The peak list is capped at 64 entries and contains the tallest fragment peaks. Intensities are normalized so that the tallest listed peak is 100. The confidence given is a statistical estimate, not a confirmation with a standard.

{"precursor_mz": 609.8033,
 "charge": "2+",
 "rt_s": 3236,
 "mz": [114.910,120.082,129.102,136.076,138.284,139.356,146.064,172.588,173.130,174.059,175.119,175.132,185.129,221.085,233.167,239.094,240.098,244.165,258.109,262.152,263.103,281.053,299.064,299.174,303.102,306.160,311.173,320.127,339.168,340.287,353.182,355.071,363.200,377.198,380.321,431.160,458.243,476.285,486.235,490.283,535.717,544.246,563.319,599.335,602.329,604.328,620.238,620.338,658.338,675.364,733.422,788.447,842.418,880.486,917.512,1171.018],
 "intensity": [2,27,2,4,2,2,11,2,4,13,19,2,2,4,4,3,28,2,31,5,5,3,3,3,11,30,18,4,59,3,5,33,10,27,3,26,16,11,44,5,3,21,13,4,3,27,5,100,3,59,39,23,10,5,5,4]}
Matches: {"(ac)-MEQLANLAMR": 0.50, "(ac)-MEQLANIAMR": 0.50}
Mass alone cannot separate the I and L versions.
Neutral mass: 1217.592 Da
Peak assignments for the first candidate: y1 +R (175.12), y2 +M (306.16), y3 +A (377.20), y4 +L (490.28), y5 +N (604.33), y6 +A (675.36), y7 +L (788.45), b1 +(ac)-M (174.06), b2 +E (303.10), b3 +Q (431.16), b4 +L (544.25), b7 +ANL (842.42), y6-NH3 (658.34), a1 (146.06), int. LAN (299.17)

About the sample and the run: Sample: Homo sapiens. Spectra were acquired by HCD fragmentation.